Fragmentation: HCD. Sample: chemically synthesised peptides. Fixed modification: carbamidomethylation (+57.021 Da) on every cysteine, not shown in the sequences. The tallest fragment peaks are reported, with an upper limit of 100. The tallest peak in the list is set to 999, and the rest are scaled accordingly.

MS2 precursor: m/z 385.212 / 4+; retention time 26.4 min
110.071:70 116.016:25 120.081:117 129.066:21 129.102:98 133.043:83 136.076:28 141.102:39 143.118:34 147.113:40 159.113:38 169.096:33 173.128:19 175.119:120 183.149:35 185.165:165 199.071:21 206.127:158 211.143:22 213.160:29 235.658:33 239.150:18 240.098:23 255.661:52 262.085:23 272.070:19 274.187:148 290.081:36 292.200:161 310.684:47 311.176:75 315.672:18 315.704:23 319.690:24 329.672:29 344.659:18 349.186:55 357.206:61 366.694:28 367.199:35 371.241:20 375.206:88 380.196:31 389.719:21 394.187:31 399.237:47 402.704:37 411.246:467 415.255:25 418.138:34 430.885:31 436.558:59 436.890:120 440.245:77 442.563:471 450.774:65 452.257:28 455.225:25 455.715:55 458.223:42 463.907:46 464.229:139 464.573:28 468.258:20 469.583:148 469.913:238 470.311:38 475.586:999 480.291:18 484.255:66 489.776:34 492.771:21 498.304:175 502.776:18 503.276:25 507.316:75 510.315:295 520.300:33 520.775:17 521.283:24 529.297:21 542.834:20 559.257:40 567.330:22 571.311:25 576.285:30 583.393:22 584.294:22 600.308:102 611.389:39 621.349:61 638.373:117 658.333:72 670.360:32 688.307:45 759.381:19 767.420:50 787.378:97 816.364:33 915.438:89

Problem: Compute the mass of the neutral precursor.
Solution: 1536.819 Da, the result of (m/z minus 1.00728) times 4.

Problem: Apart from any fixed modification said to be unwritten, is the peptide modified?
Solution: No, nothing to report.

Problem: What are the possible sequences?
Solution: LVRELCEQVHVR (prob. 99%)

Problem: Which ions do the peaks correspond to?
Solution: 110.071 is Imm-H, 133.043 is Imm-C(cam), 175.119 is y1, 185.165 is a2, 206.127 is y3^2, 213.160 is b2, 255.661 is y4^2, 262.085 is int. CE-CO, 272.070 is int. CE-H2O, 274.187 is y2, 290.081 is int. CE, 311.176 is y5-NH3^2, 319.690 is y5^2, 375.206 is y6-H2O^2, 399.237 is int. REL, 411.246 is y3, 418.138 is int. CEQ, 442.563 is y10^3, 455.225 is y7-H2O^2, 455.715 is y7-NH3^2, 464.229 is y7^2, 470.311 is a4, 475.586 is y11^3, 480.291 is b4-H2O, 498.304 is b4, 510.315 is y4, 576.285 is y9-H2O^2, 583.393 is a5, 611.389 is b5, 621.349 is y5-NH3, 638.373 is y5, 767.420 is y6

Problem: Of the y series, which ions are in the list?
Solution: y1, y2, y3, y4, y5, y6, y7, y10 and y11.

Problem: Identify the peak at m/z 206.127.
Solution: The signal at m/z 206.127 corresponds to y3^2, namely the last 3 residues (HVR), charge 2+.